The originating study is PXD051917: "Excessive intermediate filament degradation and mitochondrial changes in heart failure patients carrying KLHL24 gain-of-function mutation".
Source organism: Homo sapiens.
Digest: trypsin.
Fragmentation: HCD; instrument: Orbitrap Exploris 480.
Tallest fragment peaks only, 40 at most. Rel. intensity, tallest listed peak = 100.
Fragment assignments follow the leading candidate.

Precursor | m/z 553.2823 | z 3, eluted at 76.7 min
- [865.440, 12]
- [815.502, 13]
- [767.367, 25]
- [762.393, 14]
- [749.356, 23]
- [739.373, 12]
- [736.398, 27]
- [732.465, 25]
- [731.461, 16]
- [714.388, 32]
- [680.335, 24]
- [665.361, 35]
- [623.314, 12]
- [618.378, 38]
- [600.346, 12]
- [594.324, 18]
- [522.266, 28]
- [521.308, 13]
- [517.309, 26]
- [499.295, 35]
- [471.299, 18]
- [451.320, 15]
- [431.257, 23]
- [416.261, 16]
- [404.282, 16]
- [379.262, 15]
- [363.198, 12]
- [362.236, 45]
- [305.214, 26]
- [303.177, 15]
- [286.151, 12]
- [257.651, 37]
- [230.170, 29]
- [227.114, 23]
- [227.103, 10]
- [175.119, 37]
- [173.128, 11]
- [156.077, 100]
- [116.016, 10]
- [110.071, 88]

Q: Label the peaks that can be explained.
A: 175.12 = y(1) +R, 303.18 = y(2) +Q, 416.26 = y(3) +L, 517.31 = y(4) +T, 362.24 = b(1) +[TMTpro]-G, 522.27 = b(2) +C[Carbamidomethyl], 623.31 = b(3) +T, 680.34 = b(4) +G, 767.37 = b(5) +S, 286.15 = y(2)-NH3, 499.30 = y(4)-H2O, 600.35 = y(5)-CH4SO, 714.39 = y(6)-CH4SO, 749.36 = b(5)-H2O, 739.37 = a(5), 305.21 = whole tag

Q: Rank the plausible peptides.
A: [TMTpro]-GC[Carbamidomethyl]TGSLNM[Oxidation]TLQR 99%